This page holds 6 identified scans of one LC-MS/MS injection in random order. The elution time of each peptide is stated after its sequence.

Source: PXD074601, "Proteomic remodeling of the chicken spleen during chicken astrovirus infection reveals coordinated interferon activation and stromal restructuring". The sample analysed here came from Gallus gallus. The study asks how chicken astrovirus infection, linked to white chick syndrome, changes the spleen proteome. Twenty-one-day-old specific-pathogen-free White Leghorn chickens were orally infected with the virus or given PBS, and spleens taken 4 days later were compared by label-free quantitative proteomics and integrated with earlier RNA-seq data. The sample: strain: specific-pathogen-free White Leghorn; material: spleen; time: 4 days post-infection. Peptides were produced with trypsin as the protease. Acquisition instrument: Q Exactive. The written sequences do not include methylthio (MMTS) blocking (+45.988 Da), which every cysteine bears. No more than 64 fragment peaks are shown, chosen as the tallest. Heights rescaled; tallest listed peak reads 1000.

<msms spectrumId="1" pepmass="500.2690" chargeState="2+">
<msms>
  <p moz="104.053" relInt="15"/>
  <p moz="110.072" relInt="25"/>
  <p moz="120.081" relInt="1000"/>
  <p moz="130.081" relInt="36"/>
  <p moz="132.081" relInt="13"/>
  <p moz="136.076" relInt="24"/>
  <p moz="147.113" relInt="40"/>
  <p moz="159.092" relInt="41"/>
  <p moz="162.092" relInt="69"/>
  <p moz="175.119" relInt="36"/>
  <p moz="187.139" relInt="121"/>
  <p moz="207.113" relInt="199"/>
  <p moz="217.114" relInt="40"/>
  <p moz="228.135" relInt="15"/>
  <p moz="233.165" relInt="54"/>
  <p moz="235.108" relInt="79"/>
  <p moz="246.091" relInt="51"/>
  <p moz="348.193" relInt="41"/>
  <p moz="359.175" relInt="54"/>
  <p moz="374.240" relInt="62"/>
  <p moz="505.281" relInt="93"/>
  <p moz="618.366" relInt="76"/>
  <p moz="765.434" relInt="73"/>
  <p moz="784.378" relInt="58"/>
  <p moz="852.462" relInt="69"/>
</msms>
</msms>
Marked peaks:
ion	m/z
y(1) +K	147.113
y(3) +NL	374.240
y(4) +M	505.281
y(5) +L	618.366
y(6) +F	765.434
y(7) +S	852.462
b(2) +FS	235.108
a(2)	207.113
internal-NL	228.135
internal-MN	246.091
internal-SFL	348.193
internal-LMN	359.175
imm. M	104.053
imm. F	120.081
Likeliest peptide: FSFLMNLK (near certain, 99%)
Elution time: 124.6 minutes

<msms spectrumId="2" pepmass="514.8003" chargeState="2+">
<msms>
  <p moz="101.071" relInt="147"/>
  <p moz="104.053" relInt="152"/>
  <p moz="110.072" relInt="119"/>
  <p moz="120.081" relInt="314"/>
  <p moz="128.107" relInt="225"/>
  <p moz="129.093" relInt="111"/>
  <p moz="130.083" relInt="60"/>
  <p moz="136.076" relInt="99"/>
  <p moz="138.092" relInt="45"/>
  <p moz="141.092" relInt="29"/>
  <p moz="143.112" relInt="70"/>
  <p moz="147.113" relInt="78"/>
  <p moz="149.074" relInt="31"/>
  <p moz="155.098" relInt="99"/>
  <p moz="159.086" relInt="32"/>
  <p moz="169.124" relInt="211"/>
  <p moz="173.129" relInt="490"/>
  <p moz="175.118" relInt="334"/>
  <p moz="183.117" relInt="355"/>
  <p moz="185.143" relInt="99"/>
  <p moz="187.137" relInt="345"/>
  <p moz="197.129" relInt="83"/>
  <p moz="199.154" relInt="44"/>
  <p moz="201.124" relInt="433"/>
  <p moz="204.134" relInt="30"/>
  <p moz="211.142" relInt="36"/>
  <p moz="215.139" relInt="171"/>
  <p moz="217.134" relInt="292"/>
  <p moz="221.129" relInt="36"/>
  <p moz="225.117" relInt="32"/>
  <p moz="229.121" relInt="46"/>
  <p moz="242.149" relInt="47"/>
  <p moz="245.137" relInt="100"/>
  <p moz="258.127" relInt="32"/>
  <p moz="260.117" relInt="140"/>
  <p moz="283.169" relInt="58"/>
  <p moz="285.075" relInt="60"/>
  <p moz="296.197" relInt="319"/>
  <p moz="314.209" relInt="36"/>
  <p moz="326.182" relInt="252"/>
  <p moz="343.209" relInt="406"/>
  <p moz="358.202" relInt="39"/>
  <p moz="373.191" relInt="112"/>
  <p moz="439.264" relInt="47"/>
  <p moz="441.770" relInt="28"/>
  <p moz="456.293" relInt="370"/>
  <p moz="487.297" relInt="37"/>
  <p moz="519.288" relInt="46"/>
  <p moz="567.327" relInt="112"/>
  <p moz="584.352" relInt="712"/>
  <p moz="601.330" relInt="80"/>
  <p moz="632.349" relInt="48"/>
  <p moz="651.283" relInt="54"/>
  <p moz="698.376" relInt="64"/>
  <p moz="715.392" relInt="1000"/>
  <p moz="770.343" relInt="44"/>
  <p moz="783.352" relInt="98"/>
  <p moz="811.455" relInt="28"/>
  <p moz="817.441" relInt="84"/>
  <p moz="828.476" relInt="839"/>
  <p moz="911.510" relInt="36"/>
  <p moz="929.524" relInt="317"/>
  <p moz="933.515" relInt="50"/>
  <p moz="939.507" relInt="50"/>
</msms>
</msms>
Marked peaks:
ion	m/z
y(1) +R	175.118
y(3) +PA	343.209
y(4) +L	456.293
y(5) +Q	584.352
y(6) +M	715.392
y(6)^2+	358.202
y(7) +L	828.476
y(8) +T	929.524
b(2) +VT	201.124
b(3) +L	314.209
y(3)-17	326.182
y(4)-17	439.264
y(5)-17	567.327
y(7)-17	811.455
y(8)-18	911.510
b(3)-18	296.197
a(2)	173.129
internal-TL-18	197.129
internal-TL	215.139
internal-QL	242.149
internal-LMQ	373.191
imm. Q	101.071
imm. M	104.053
Likeliest peptide: VTLMQLPAR (near certain, 99%)
Elution time: 81.4 minutes

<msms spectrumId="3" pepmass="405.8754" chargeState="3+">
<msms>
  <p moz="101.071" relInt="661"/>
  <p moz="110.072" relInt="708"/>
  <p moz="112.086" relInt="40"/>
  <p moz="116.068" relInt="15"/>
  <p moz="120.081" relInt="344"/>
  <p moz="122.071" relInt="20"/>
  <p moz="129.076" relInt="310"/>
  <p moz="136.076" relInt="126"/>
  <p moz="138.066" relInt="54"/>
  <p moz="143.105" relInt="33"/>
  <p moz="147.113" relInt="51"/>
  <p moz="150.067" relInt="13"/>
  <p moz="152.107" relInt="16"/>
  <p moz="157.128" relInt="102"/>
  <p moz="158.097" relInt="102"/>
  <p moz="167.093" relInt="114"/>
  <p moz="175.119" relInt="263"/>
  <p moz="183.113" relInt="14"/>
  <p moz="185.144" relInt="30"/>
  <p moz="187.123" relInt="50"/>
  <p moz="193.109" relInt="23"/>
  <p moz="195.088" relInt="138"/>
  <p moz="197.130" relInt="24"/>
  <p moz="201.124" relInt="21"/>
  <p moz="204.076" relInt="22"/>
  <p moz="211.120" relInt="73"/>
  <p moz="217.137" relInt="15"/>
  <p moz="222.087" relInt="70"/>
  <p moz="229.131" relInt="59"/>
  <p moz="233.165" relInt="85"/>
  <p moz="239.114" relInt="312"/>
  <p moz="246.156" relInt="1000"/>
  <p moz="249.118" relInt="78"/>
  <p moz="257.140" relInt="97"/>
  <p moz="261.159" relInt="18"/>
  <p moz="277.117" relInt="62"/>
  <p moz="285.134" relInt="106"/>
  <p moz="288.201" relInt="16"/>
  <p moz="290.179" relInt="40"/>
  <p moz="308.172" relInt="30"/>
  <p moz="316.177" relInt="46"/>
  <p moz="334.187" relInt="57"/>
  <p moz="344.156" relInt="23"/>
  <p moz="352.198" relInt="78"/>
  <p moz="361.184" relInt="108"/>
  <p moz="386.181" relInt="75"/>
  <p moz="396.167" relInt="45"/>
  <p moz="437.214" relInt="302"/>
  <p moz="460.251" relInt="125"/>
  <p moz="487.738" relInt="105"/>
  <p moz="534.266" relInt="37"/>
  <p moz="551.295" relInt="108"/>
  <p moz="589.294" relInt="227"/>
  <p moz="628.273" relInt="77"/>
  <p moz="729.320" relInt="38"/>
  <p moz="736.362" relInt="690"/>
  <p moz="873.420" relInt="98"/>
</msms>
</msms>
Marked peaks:
ion	m/z
y(1) +R	175.119
y(2) +A	246.156
y(3) +D	361.184
y(4) +V	460.251
y(5) +E	589.294
y(6) +F	736.362
y(7) +H	873.420
y(7)^2+	437.214
y(8)^2+ +T	487.738
y(2)-17	229.131
y(3)-17	344.156
a(2)	101.071
internal-TH-28	211.120
internal-TH	239.114
internal-HF-28	257.140
internal-FE	277.117
internal-HF	285.134
internal-LTH-18	334.187
internal-LTH	352.198
internal-THF	386.181
imm. H	110.072
imm. R-17	112.086
imm. F	120.081
Likeliest peptide: GALTHFEVDAR (near certain, 99%)
Elution time: 59.1 minutes

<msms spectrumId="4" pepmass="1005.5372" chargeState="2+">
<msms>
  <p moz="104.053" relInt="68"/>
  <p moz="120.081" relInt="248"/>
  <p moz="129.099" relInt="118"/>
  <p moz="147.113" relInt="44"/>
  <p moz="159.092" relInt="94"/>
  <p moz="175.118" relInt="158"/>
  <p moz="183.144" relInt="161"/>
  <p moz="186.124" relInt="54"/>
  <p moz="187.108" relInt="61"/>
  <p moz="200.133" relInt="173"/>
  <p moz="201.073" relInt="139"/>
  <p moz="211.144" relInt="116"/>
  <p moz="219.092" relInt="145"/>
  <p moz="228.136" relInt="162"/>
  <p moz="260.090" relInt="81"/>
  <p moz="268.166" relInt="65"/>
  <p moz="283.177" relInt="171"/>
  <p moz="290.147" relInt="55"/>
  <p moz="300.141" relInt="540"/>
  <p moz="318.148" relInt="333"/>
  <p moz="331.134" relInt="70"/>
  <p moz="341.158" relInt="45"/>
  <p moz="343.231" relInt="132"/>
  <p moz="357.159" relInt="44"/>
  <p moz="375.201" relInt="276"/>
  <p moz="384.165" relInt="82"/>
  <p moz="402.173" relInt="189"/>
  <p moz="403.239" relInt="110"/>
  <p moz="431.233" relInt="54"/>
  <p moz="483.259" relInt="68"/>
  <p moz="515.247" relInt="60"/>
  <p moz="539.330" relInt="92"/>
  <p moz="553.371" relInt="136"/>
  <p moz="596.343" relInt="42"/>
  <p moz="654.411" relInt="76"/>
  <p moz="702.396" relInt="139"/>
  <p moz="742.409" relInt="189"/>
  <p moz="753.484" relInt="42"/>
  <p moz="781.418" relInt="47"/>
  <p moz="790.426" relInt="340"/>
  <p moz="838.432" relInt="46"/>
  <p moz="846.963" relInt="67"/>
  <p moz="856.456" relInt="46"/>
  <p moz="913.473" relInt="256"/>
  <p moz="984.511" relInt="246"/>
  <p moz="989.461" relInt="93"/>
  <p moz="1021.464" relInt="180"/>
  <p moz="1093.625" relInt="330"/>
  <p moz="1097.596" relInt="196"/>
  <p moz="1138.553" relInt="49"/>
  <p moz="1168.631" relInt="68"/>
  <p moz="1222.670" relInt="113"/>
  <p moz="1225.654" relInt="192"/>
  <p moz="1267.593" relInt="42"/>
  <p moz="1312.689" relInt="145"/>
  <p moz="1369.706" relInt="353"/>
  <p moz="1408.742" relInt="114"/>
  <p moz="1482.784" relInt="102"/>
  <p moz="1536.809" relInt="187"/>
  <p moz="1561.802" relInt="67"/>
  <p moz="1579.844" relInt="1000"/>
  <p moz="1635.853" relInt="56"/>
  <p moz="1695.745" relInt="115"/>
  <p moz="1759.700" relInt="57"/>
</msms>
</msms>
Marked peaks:
ion	m/z
y(1) +R	175.118
y(2) +D	290.147
y(6)	742.409
y(7) +N	856.456
y(9) +AG	984.511
y(11) +AL	1168.631
y(12) +G	1225.654
y(13) +S	1312.689
y(14) +G	1369.706
y(15) +L	1482.784
y(16) +P	1579.844
y(16)^2+	790.426
y(17)^2+ +L	846.963
b(3) +MSV	318.148
b(4) +L	431.233
b(10)	913.473
b(12) +LA	1097.596
y(4)-17	515.247
y(7)-18	838.432
y(16)-18^2+	781.418
b(3)-18	300.141
a(4)	403.239
internal-SV	187.108
internal-LP	211.144
internal-PLG	268.166
internal-PLGSGA	483.259
imm. M	104.053
Likeliest peptide: MSVLPLGSGALAGNPLEIDR (near certain, 99%)
Elution time: 141.3 minutes

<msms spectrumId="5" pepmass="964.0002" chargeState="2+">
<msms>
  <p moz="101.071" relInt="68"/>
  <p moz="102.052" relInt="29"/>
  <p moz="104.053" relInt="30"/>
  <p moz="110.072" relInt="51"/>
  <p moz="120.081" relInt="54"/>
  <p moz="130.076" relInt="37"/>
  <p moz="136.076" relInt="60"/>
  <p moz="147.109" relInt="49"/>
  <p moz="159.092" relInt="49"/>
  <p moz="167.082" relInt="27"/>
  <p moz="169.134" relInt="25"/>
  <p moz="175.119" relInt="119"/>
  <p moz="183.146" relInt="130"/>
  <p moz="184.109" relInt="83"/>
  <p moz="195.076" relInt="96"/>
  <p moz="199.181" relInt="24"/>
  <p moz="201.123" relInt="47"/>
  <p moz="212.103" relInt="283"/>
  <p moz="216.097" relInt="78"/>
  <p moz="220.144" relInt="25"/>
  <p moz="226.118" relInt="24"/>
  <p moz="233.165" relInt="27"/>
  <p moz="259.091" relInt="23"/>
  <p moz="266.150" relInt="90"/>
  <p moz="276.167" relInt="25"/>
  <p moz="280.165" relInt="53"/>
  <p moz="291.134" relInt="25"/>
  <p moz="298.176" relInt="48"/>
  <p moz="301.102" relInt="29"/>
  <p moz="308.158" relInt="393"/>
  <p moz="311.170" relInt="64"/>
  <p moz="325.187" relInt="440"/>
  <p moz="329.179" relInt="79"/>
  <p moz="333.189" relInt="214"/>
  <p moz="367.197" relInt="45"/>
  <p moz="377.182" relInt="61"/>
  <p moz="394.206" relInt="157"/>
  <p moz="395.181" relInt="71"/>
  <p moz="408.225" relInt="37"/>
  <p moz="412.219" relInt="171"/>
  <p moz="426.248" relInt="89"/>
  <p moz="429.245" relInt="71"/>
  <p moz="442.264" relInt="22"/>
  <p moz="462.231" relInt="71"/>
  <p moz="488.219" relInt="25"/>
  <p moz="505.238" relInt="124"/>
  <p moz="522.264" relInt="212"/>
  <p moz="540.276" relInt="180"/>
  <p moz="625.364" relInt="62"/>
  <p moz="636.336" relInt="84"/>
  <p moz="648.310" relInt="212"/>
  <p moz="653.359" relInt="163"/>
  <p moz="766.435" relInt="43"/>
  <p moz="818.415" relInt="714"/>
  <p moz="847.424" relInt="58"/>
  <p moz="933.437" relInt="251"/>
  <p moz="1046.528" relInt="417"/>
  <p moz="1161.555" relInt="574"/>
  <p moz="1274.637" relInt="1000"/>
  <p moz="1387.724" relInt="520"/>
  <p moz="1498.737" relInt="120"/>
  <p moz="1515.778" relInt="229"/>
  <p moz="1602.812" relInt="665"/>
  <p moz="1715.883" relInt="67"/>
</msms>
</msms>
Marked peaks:
ion	m/z
y(1) +R	175.119
y(2) +T	276.167
y(3) +G	333.189
y(4) +E	462.231
y(5) +W	648.310
y(7) +GI	818.415
y(8) +D	933.437
y(9) +L	1046.528
y(10) +D	1161.555
y(11) +I	1274.637
y(12) +I	1387.724
y(13) +Q	1515.778
y(14) +S	1602.812
y(15) +L	1715.883
b(2) +NP	212.103
b(3) +L	325.187
b(4) +S	412.219
b(5) +Q	540.276
b(6) +I	653.359
b(2)-17	195.076
b(3)-17	308.158
b(4)-18	394.206
b(5)-18	522.264
b(6)-17	636.336
a(2)	184.109
a(6)	625.364
internal-LS	201.123
internal-SQ	216.097
internal-PLS-18	280.165
internal-PLS	298.176
internal-LSQ-18	311.170
internal-LSQ	329.179
internal-LSQI	442.264
imm. Q	101.071
imm. W	159.092
Likeliest peptide: NPLSQIIDLDGIWEGTR (near certain, 99%)
Elution time: 165.9 minutes

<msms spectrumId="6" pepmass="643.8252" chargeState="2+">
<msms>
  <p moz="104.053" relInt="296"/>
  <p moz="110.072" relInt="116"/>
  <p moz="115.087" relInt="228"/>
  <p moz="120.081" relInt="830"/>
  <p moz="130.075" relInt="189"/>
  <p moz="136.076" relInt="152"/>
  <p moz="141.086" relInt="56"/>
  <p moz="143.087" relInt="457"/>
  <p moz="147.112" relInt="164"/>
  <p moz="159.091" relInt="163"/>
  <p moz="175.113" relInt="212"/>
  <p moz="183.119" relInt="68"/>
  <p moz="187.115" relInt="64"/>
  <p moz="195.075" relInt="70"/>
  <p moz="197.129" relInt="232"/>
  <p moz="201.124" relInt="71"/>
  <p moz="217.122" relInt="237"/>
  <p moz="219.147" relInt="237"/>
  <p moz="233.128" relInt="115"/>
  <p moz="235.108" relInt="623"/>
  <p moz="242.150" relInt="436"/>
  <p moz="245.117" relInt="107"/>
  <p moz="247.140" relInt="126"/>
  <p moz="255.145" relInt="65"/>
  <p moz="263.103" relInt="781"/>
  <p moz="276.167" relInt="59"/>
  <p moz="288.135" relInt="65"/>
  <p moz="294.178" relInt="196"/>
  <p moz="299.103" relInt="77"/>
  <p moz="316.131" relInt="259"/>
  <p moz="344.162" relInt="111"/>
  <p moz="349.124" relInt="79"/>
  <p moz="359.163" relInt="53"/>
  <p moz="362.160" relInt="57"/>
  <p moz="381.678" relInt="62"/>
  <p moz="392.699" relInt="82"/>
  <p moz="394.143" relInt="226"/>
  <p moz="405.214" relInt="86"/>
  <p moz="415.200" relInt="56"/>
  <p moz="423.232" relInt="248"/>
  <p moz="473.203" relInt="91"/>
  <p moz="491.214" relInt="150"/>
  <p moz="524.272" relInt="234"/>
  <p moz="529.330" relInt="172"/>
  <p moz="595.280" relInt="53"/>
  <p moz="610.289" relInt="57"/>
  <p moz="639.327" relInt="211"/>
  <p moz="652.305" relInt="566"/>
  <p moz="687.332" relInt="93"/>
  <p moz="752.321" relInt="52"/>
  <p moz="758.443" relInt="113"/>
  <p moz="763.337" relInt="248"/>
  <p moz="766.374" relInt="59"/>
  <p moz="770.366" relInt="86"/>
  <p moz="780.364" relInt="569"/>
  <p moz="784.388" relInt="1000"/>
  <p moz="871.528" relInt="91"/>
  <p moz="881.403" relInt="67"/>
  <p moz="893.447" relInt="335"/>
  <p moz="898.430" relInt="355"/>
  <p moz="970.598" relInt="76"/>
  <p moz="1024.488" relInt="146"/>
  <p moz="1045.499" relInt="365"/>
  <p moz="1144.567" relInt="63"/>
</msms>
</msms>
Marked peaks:
ion	m/z
y(1) +K	147.112
y(2) +F	294.178
y(4) +TE	524.272
y(5) +Y	687.332
y(6) +P	784.388
y(6)^2+	392.699
y(7) +N	898.430
y(8) +F	1045.499
y(9) +V	1144.567
b(3) +AAV	242.150
y(3)-18	405.214
y(6)-18	766.374
y(7)-17	881.403
a(2)	115.087
internal-PYTE	491.214
imm. F	120.081
imm. Y	136.076
Likeliest peptide: AAVFNPYTEFK (near certain, 99%)
Likely interfering peptide: DFMIQGGDFTR/2 at m/z 643.80, with b(2) 263.103, y(2) 276.167, b(3) 394.143, y(3) 423.232, y(5) 595.280, y(6) 652.305, y(7) 780.364, y(8) 893.447, y(9) 1024.488
Elution time: 98.0 minutes